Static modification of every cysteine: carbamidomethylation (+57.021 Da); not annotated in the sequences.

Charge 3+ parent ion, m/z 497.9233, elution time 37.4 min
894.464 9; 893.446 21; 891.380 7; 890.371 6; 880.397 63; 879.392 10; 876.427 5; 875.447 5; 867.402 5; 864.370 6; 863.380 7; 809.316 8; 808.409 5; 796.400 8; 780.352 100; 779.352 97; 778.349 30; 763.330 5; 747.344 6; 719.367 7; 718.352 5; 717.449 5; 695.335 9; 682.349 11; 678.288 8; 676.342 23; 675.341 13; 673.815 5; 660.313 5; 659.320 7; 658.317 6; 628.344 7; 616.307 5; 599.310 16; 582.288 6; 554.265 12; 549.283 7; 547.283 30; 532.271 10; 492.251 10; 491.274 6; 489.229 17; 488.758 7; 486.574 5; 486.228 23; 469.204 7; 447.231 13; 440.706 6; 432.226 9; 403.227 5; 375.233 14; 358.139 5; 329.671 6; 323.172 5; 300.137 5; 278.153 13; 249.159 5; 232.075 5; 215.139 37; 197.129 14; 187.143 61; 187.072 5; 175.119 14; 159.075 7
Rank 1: KQNDIPNKFEMK, probability 99%
Formula: C65H106N18O20S
Theoretical neutral mass: 1490.7551 Da
Precursor error: -4.7 ppm
Intensity explained: 17%
Backbone bonds with an ion: 6 of 11
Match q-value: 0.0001
Protein's organism: Cricetulus griseus
Observed mass: 1490.748 Da
Order not shown by the fragments: K1-D4, F9-E10, M11-K12
What each peak is:
894.464 9 ?; 893.446 21 y7; 891.380 7 ?; 890.371 6 ?; 880.397 63 ?; 879.392 10 ?; 876.427 5 y7-NH3; 875.447 5 y7-H2O; 867.402 5 ?; 864.370 6 ?; 863.380 7 ?; 809.316 8 ?; 808.409 5 ?; 796.400 8 y6; 780.352 100 ?; 779.352 97 ?; 778.349 30 ?; 763.330 5 ?; 747.344 6 ?; 719.367 7 ?; 718.352 5 ?; 717.449 5 ?; 695.335 9 ?; 682.349 11 y5; 678.288 8 ?; 676.342 23 ?; 675.341 13 ?; 673.815 5 y11-NH3++; 660.313 5 ?; 659.320 7 ?; 658.317 6 ?; 628.344 7 ?; 616.307 5 ?; 599.310 16 b5; 582.288 6 b5-NH3; 554.265 12 y4; 549.283 7 ?; 547.283 30 ?; 532.271 10 ?; 492.251 10 parent-NH3+++; 491.274 6 ?; 489.229 17 ?; 488.758 7 ?; 486.574 5 ?; 486.228 23 b4; 469.204 7 b4-NH3; 447.231 13 y7++; 440.706 6 ?; 432.226 9 ?; 403.227 5 ?; 375.233 14 ?; 358.139 5 ?; 329.671 6 ?; 323.172 5 ?; 300.137 5 ?; 278.153 13 y2; 249.159 5 ?; 232.075 5 ?; 215.139 37 ?; 197.129 14 ?; 187.143 61 ?; 187.072 5 ?; 175.119 14 ?; 159.075 7 ?

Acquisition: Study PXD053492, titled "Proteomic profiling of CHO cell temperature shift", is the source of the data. Organism: Cricetulus griseus. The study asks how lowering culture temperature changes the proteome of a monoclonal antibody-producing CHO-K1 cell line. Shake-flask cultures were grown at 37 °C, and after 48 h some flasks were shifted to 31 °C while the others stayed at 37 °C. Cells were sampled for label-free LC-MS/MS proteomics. Proteolytic enzyme: trypsin. Instrument: Orbitrap Eclipse, HCD.